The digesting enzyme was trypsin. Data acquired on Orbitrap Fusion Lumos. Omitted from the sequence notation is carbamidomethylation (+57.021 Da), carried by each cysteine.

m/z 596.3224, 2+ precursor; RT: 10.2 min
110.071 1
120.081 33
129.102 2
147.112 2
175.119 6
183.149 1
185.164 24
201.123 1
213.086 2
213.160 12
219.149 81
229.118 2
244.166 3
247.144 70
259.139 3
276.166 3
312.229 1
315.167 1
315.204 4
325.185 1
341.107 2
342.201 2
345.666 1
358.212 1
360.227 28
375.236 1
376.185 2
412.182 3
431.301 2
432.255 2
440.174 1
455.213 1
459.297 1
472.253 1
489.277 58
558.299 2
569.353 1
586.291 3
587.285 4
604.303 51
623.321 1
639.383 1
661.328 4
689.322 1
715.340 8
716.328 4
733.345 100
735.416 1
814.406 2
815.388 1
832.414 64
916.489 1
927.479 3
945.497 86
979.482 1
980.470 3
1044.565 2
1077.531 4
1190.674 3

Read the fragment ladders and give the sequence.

The precursor at m/z 596.3224 with charge 2+ has a neutral mass of 1190.630 Da.

Here is the y series, read from the C-terminus and starting from water plus a proton (19.018):
y1 175.119: +156.101 = R
y? 489.277: +314.158 = tentatively K + W, order unknown
y? 604.303: +115.026 = D
y? 733.345: +129.042 = E
y? 832.414: +99.069 = V
y? 945.497: +113.083 = L/I
y? 1044.565: +99.068 = V
From the last y ion to the intact peptide (MH+): 147.07 = F

Series: b; read from: N-terminus; start: a proton (1.007):
b2 247.144: +246.137 = tentatively F + V, order unknown
b3 360.227: +113.083 = L/I
b4 459.297: +99.070 = V

That gives FVLVED<314.158>R; these steps do not settle the rest. Each L may be isoleucine.

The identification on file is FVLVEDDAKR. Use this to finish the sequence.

314.158 = DAK (calculated 314.159)
Peptide mass: 1190.630 Da (calculated).

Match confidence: 99%
Peaks accounted for: y1+ = 175.119 | y4+ = 489.277 | y5+ = 604.303 | y6+ = 733.345 | y7+ = 832.414 | y8+ = 945.497 | y9+ = 1044.565 | b2+ = 247.144 | b3+ = 360.227 | b4+ = 459.297 | y4-NH3+ = 472.253 | y5-H2O+ = 586.291 | y6-H2O+ = 715.340 | y7-H2O+ = 814.406 | y7-NH3+ = 815.388 | y8-H2O+ = 927.479 | a2+ = 219.149 | a4+ = 431.301 | int(VL-CO) = 185.164 | int(VE-CO) = 201.123 | int(VL) = 213.160 | int(VE) = 229.118 | int(VLV) = 312.229 | int(DAK) = 315.167 | int(LVE) = 342.201 | immonium F = 120.081